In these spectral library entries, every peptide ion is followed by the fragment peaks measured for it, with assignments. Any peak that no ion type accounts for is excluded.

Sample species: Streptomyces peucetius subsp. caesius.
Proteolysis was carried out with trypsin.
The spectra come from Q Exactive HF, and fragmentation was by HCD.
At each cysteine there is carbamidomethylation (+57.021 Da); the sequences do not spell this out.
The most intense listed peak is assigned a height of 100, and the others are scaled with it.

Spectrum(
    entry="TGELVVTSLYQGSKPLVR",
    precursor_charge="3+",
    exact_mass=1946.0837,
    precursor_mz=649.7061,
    productMz=[136.076,141.066,159.077,171.149,173.129,175.119,185.165,187.072,199.144,201.124,213.160,215.140,243.134,270.113,274.188,288.119,292.129,300.155,399.224,401.202,482.264,484.326,500.277,524.300,580.844,624.357,624.858,674.883,699.454,724.419,756.476,773.957,867.498,884.534,1047.593,1160.685,1247.698],
    relInt=[19,7,67,13,14,37,19,19,7,21,16,17,28,10,56,100,8,18,7,32,8,49,8,18,9,10,10,24,13,25,71,14,10,47,57,11,14],
    ann=["Imm-Y","b2-H2O","b2","int VV-CO","int VT-CO","y1","int LV-CO","int GE","int VV","int VT","int LV","int EL-CO","int EL","b3-H2O","y2","b3","int YQ","int GEL","int GELV","b4","b5-H2O","y4","b5","y9++","y10++","y11++","y11++ iso1","y12++","y6","y13++","y7","y14++","y8-NH3","y8","y9","y10","y11"]
)
Confidence in the match: 0.99

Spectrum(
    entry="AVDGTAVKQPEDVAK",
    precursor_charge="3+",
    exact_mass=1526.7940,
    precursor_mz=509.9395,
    productMz=[129.102,130.086,143.118,147.113,171.113,200.140,218.150,256.093,274.104,286.140,317.217,342.129,345.141,416.216,426.199,427.269,432.247,441.200,444.208,512.239,621.841,658.342,670.347,679.351,682.342,768.390,769.380,786.398,914.495,1013.562],
    relInt=[47,14,100,20,24,5,18,10,10,6,11,8,11,3,4,3,6,5,5,6,4,33,6,18,6,9,15,5,14,5],
    ann=["y1-H2O","y1-NH3","a2","y1","b2","y2-H2O","y2","int DGT-H2O","int DGT","b3","y3","int PED","int DGTA","a5","b5-H2O","int AVKQ","y4","int PEDV","b5","int PEDVA","y12++","y6","y13-H2O++","y13++","b14-H2O++","y7-H2O","y7-NH3","y7","y8","y9"]
)
Confidence in the match: 0.99

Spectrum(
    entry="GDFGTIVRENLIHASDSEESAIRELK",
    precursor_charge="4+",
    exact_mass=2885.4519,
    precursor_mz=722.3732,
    productMz=[205.097,209.104,243.135,260.197,320.126,365.235,408.751,411.163,524.591,545.339,581.303,658.427,717.855,718.366,718.868,726.882,727.388,729.461,777.391,777.898,786.388,816.495,856.449,945.531,1074.576,1089.531,1161.610,1174.619,1202.608,1315.706,1363.662,1434.681],
    relInt=[24,65,16,71,14,19,25,31,29,21,16,37,70,43,73,19,28,44,15,20,100,80,41,39,24,30,25,21,45,66,36,26],
    ann=["int FG","int HA","int EL","y2","b3","y6++","y7++","int HASD","y14+++","y4","y10++","y5","y13++","b13-NH3++","b13-NH3++ iso1","b13++","b13++ iso1","y6","y14-H2O++","y14-H2O++ iso1","y14++","y7","y23+++","y8","y9","b10","y10","a11","b11","b12","y12","y13"]
)
Confidence in the match: 0.99

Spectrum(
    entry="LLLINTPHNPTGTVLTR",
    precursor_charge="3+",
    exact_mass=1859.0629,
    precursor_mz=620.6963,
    productMz=[131.082,159.077,173.128,175.120,187.144,197.128,199.181,201.124,207.124,212.103,215.140,216.098,227.176,228.134,235.120,252.109,258.145,295.140,313.152,329.181,340.259,341.219,389.249,548.297,548.807,596.826,638.339,646.380,647.362,695.366,695.856,704.367,747.437,752.397,760.909,817.453,826.478,844.488,958.536,1095.586,1192.645],
    relInt=[4,5,4,18,4,4,100,4,6,11,3,8,61,13,32,8,4,5,3,3,9,6,6,13,5,18,3,7,3,6,6,6,4,3,7,8,3,65,33,8,30],
    ann=["int TG-CO","int TG","int TV-CO","y1","int LT-CO","int LT-H2O","a2","int TV","int PH-CO","int NP","int LT","int NT","b2","int IN","int PH","int HN","int GTV","int NTP-H2O","int NTP","int INT","b3","int LIN","y3","y10++","b10-NH3++","y11++","y12-H2O++","y6","y12++","y13-H2O++","y13-NH3++","y13++","y7","y14-NH3++","y14++","y15++","y8-H2O","y8","y9","y10","y11"]
)
Confidence in the match: 0.99

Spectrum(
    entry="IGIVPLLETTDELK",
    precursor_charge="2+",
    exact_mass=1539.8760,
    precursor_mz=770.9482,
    productMz=[129.103,143.118,147.113,169.134,171.113,183.150,185.166,197.129,199.181,211.145,213.160,215.140,227.176,242.186,243.135,256.203,260.197,270.181,284.197,324.227,355.271,371.232,383.267,389.241,447.170,453.271,459.206,504.268,554.321,579.815,605.312,629.350,706.362,817.397,835.403,948.488,1140.606,1158.626,1257.693],
    relInt=[7,7,7,4,25,23,10,9,3,23,4,5,3,5,3,5,9,13,92,10,18,4,7,4,3,10,2,4,2,7,6,4,17,4,14,28,8,100,8],
    ann=["y1-H2O","a2","y1","int VP-CO","b2","int PL-CO","int IV-CO","int VP","int LL-CO","int PL","int IV","int LE-CO","int LL","y2-H2O","int LE","a3","y2","int GIV","b3","int PLL","a4","y3-H2O","b4","y3","int ETTD","int PLLE","int TDEL","y4","int PLLET","y10++","y5","y11++","y6","y7-H2O","y7","y8","y10-H2O","y10","y11"]
)
Confidence in the match: 0.99

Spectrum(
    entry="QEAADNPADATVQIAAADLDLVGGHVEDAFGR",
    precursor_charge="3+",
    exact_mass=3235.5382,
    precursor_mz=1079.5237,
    productMz=[228.134,230.077,230.114,232.140,240.098,241.081,242.149,258.108,284.124,301.114,311.134,312.119,313.187,329.144,355.163,372.150,379.208,382.170,383.154,398.167,400.181,415.183,450.246,456.208,497.197,498.179,515.206,522.748,555.276,565.272,572.285,611.242,612.228,629.243,694.314,793.385,871.424,894.355,906.952,930.442,963.487,965.394,987.466,1019.017,1027.512,1044.485,1066.442,1077.038,1127.567,1143.555,1163.082,1165.512,1256.636,1293.577,1304.655,1371.665,1484.751,1599.775,1670.813,1741.859,1812.900,1925.989,2036.995,2054.041],
    relInt=[8,5,11,12,9,10,6,39,30,11,12,49,5,23,24,6,10,12,18,7,6,7,50,11,25,12,10,8,8,18,6,15,21,10,24,21,5,6,10,15,8,5,24,7,7,100,6,6,6,38,6,6,34,7,14,27,23,26,30,30,38,14,6,12],
    ann=["int VQ","int DN","a2","y2","b2-H2O","b2-NH3","int QI","b2","int PAD","int ADN","b3-H2O","b3-NH3","int QIA","b3","int PADA","int AADN","y3","b4-H2O","b4-NH3","int ADNP","b4","int ADLD","y4","int PADAT","b5-H2O","b5-NH3","b5","y10++","int PADATV","y5","y11++","b6-H2O","b6-NH3","b6","y6","y7","y17++","b9-H2O","y18++","y8","y19++","b10-H2O","y9","y20-NH3++","y20++","y10","b11-H2O","y21++","y22++","y11","y23++","b12-H2O","y12","b13-H2O","y26++","y13","y14","y15","y16","y17","y18","y19","y20-NH3","y20"]
)
Confidence in the match: 0.99